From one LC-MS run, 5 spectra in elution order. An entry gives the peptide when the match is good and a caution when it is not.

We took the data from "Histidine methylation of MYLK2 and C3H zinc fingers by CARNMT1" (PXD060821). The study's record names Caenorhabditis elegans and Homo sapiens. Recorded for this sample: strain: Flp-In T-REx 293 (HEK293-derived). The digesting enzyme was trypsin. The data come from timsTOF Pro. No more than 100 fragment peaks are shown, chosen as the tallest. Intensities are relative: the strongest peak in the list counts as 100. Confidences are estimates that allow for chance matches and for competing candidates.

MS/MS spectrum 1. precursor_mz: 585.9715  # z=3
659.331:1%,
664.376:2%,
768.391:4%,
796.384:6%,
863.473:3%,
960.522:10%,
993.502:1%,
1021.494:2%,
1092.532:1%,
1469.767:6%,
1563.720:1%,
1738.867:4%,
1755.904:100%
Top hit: TW[Trp->Kynurenin]RPNHPQAFVGSVR
Confidence: 0.35
Other candidates: anything else (0.65)
Matched peaks:
659.33 → b5
664.38 → y6
768.39 → a6
796.38 → b6
863.47 → y8
960.52 → y9
993.50 → a8
1021.49 → b8
1092.53 → b9
1755.90 → precursor

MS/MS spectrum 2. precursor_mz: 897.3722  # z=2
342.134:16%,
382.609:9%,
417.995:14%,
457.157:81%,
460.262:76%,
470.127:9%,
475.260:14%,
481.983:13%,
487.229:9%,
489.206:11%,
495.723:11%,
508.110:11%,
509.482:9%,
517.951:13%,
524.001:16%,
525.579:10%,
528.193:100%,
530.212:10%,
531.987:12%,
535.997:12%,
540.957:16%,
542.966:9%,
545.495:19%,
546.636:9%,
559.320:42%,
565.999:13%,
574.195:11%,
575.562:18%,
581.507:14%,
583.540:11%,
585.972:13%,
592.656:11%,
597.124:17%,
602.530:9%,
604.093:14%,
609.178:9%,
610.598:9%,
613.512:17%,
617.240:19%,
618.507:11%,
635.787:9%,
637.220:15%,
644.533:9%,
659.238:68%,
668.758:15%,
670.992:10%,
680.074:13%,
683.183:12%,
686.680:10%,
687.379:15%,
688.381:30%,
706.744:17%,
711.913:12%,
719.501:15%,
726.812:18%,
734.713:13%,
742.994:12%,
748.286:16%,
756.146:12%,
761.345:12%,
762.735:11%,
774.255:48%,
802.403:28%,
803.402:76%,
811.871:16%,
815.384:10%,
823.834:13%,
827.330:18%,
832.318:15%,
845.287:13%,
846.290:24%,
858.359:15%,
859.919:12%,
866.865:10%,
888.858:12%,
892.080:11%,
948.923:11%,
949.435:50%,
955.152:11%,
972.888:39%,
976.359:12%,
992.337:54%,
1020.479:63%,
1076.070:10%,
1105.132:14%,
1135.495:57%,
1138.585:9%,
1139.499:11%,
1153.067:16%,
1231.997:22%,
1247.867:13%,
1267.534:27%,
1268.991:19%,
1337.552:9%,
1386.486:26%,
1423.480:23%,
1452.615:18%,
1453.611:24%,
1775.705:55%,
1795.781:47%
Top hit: [Delta:H(2)C(2)]-DAEDAMDAM[Oxidation]DGAVLDGR
Confidence: 0.90
Other candidates: none
Backbone bonds with an ion: 9 of 16; Organism: Homo sapiens; Residues whose order the peaks leave open: D1-E3, G11-A12, V13-R17
Matched peaks:
342.13 → b3
457.16 → b4
528.19 → b5
559.32 → y5
659.24 → b6
687.38 → y7
726.81 → y14^2+
774.26 → b7
802.40 → y8
845.29 → b8
888.86 → precursor-NH3^2+
949.44 → y9
992.34 → b9
1020.48 → y10
1135.50 → y11
1452.62 → y14
1453.61 → y14 13C

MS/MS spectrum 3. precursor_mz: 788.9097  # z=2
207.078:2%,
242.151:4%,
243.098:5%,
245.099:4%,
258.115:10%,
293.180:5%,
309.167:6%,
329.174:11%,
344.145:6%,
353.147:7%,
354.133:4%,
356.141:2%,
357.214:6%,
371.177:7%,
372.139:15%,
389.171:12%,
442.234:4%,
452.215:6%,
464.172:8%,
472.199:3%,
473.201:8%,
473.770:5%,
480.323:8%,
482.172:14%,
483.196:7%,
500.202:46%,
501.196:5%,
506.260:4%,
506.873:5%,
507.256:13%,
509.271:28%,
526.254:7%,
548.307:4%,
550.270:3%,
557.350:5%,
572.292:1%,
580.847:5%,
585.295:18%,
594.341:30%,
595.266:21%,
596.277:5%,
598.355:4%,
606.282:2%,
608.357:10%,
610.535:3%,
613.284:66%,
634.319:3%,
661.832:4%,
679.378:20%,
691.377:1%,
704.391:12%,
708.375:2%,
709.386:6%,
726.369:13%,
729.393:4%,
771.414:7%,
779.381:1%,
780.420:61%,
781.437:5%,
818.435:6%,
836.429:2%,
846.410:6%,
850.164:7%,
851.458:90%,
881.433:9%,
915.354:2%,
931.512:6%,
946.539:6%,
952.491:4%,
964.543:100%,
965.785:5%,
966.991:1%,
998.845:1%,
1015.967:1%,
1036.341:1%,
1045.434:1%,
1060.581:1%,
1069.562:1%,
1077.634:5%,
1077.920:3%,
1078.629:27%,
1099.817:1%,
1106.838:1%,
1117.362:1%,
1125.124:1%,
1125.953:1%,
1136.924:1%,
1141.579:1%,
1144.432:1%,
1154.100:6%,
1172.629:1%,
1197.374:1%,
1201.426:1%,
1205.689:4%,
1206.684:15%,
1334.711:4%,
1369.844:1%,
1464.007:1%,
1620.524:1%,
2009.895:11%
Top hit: [Acetyl]-EAEQILATAVYQAK
Confidence: 0.90
Other candidates: none
Molecular formula: C70H113N17O24; Backbone bonds with an ion: 8 of 13; Organism: Homo sapiens; Residues whose order the peaks leave open: E1-A2, A9-V10, Y11-K14
Matched peaks:
242.15 → int. QI
243.10 → b2
344.15 → a3
354.13 → b3-H2O
357.21 → int. LATA
372.14 → b3
473.77 → y9-H2O^2+
500.20 → b4
509.27 → y4
594.34 → y11-H2O^2+
595.27 → b5-H2O
613.28 → b5
679.38 → y6
726.37 → b6
779.38 → b7-H2O
780.42 → y7
851.46 → y8
881.43 → b8-NH3
946.54 → y9-H2O
964.54 → y9
1077.63 → y10
1205.69 → y11
1334.71 → y12

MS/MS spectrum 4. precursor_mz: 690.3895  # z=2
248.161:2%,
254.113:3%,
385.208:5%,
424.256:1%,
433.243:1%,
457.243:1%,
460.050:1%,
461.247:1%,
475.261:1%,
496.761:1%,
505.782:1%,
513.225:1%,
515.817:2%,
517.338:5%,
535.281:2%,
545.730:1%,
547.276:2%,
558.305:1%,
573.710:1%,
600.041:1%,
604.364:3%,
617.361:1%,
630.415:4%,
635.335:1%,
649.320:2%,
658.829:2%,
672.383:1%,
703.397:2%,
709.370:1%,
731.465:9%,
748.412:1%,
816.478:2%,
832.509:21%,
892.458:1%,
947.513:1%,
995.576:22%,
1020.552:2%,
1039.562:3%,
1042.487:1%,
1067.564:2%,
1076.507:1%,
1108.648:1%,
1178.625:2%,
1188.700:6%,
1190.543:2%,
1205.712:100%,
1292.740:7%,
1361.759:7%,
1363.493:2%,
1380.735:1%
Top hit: SSPLYTTLGVITK
Confidence: 0.99
Other candidates: none
Molecular formula: C63H106N14O20; Backbone bonds with an ion: 9 of 12; Organism: Homo sapiens; Residues whose order the peaks leave open: G9-I11, T12-K13
Matched peaks:
248.16 → y2
254.11 → b3-H2O
385.21 → b4
517.34 → y5
630.42 → y6
649.32 → b6
731.47 → y7
832.51 → y8
995.58 → y9
1108.65 → y10
1188.70 → y11-NH3
1205.71 → y11
1292.74 → y12

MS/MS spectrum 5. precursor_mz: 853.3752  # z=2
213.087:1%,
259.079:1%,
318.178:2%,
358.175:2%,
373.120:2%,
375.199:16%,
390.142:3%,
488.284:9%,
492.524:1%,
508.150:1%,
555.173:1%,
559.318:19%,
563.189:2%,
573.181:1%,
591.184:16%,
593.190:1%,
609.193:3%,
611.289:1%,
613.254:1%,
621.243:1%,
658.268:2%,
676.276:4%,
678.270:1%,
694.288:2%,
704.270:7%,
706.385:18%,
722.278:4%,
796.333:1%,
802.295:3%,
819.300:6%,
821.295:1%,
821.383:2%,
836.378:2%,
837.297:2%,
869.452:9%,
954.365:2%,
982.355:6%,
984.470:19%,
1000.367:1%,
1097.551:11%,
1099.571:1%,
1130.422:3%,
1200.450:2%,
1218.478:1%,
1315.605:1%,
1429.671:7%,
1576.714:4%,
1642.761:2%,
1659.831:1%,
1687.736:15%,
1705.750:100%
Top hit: EM[Oxidation]NW[Dioxidation]LDYFALGGNK
Confidence: 0.90
Other candidates: none
Molecular formula: C76H108N18O25S; Backbone bonds with an ion: 10 of 13; Organism: Homo sapiens; Residues whose order the peaks leave open: N3-W4, G12-K14
Matched peaks:
213.09 → b2-CH4SO
259.08 → b2-H2O
318.18 → y3
358.18 → y4-NH3
373.12 → b3-H2O
375.20 → y4
488.28 → y5
559.32 → y6
591.18 → b4-H2O
609.19 → b4
694.29 → a5
704.27 → b5-H2O
706.39 → y7
722.28 → b5
819.30 → b6-H2O
821.38 → precursor-CH4SO^2+
837.30 → b6
869.45 → y8
982.36 → b7-H2O
984.47 → y9
1000.37 → b7
1097.55 → y10
1130.42 → b8-NH3
1200.45 → b9-H2O
1218.48 → b9
1429.67 → y12
1576.71 → y13
1705.75 → precursor